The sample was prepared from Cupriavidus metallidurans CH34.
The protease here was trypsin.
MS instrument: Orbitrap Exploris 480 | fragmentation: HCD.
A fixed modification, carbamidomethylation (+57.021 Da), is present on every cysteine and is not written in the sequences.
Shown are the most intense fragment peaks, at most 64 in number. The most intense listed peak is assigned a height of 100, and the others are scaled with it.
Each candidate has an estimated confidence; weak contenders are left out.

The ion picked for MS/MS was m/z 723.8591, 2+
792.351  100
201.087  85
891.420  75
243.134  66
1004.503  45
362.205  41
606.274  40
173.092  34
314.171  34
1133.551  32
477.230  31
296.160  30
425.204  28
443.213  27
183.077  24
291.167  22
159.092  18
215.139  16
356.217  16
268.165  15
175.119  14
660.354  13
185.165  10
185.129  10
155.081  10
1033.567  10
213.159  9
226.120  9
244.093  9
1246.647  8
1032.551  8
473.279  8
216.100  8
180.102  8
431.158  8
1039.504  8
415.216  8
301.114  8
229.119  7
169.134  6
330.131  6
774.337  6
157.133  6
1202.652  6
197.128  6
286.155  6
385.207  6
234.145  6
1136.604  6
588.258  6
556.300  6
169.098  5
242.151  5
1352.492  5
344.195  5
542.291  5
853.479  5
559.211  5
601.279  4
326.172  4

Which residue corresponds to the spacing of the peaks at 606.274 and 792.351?
Peak-to-peak difference 186.077; matches tryptophan (W), residue mass 186.079.

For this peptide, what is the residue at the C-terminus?
That is lysine (K).

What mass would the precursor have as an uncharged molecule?
By the relation M = (m/z − 1.00728) × 2, M is 1445.704 Da.

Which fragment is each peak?
m/z 234.145: y2
m/z 291.167: y3
m/z 362.205: y4
m/z 477.230: y5
m/z 606.274: y6
m/z 792.351: y7
m/z 891.420: y8
m/z 1004.503: y9
m/z 1133.551: y10
m/z 201.087: b2
m/z 314.171: b3
m/z 443.213: b4
m/z 556.300: b5
m/z 344.195: y4-18
m/z 588.258: y6-18
m/z 774.337: y7-18
m/z 183.077: b2-18
m/z 296.160: b3-18
m/z 425.204: b4-18
m/z 173.092: a2
m/z 415.216: a4
m/z 157.133: int AL-28
m/z 185.129: int AL
m/z 185.165: int IV-28
m/z 213.159: int IV
m/z 215.139: int LE-28
m/z 243.134: int LE
m/z 244.093: int DAG
m/z 286.155: int VW
m/z 356.217: int LEI
m/z 431.158: int WED
m/z 159.092: Imm-W

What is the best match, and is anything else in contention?
EALEIVWEDAGSK
Confidence in the match: firm, 99%

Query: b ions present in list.
b2, b3, b4 and b5.

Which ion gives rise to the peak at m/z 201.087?
m/z 201.087 is due to b2, that is, the first 2 residues (EA), charge 1+.

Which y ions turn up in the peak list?
y2, y3, y4, y5, y6, y7, y8, y9 and y10.

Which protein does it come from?
Isoquinoline 1-oxidoreductase subunit beta (iorB, Q1LQU5), residues 299 to 311.